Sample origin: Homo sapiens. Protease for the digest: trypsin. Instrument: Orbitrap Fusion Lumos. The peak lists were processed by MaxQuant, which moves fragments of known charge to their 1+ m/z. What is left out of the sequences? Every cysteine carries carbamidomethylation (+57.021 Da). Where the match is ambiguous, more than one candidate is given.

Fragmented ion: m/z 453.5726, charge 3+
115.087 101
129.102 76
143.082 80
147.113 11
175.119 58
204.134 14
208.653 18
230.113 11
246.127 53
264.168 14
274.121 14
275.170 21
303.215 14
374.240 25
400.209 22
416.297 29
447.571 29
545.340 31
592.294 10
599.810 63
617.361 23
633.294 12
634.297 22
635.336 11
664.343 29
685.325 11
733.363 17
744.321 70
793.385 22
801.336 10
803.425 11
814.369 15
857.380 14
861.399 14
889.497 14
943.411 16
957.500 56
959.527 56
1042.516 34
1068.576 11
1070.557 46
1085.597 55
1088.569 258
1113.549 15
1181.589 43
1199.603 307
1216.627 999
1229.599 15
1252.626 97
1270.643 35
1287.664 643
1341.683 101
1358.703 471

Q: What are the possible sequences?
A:
1. AAQEREEELKR (confident, 99%)

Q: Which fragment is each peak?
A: 175.119 y1, 303.215 y2, 416.297 y3, 208.653 y3++, 545.340 y4, 803.425 y6, 959.527 y7, 1088.569 y8, 1216.627 y9, 1287.664 y10, 143.082 b2, 685.325 b6, 814.369 b7, 943.411 b8, 264.168 y4-H2O++, 1070.557 y8-H2O, 1199.603 y9-NH3, 599.810 y9-H2O++, 1270.643 y10-NH3, 635.336 y10-H2O++, 115.087 a2, 447.571 parent-H2O+++, 1358.703 parent

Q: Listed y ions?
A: y1, y2, y3, y4, y6, y7, y8, y9 and y10.